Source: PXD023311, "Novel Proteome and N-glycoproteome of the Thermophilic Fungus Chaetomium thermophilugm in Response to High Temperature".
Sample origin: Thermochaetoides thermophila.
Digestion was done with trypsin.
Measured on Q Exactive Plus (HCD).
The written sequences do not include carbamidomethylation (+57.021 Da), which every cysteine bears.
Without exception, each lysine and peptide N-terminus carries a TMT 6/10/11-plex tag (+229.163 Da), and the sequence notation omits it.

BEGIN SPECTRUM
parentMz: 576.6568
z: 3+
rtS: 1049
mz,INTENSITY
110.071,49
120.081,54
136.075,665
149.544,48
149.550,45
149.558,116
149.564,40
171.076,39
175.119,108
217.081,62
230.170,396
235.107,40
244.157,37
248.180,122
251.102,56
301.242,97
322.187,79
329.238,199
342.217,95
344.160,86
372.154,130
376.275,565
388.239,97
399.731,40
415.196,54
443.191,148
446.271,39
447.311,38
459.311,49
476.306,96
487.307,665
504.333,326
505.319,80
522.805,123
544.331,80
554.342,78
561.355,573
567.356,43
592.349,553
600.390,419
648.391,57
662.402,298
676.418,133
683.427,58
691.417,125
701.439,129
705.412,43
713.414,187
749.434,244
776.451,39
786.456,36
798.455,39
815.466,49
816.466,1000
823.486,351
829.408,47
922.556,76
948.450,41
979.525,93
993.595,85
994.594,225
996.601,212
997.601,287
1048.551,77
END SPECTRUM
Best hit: SAVITDYSTGQK [99%]
Elemental formula: C70[13C]8H128N16[15N]2O25; Calculated mass: 1726.9507 Da; Matched intensity: 56%; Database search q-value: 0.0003; Protein match: Crh-like protein (CTHT_0057720, G0SCM1); Position in protein: 240-251
Assigned peaks:
816.466 → b6
136.075 → Imm-Y
487.307 → b3
561.355 → y3
376.275 → y1
600.390 → b4
230.170 → whole tag
504.333 → y2
662.402 → y4
749.434 → y5
701.439 → b5
388.239 → b2
979.525 → b7
544.331 → y3-NH3
1048.551 → b8-H2O
217.081 → internal TD
683.427 → b5-H2O
251.102 → internal YS
459.311 → a3
798.455 → b6-H2O
244.157 → y2-NH3^2
Probable co-eluting peptide: VFTAGAK (2+), giving y2 447.311, b2 476.306, b4 648.391, y5 676.418, b5 705.412, b6 776.451, y6 823.486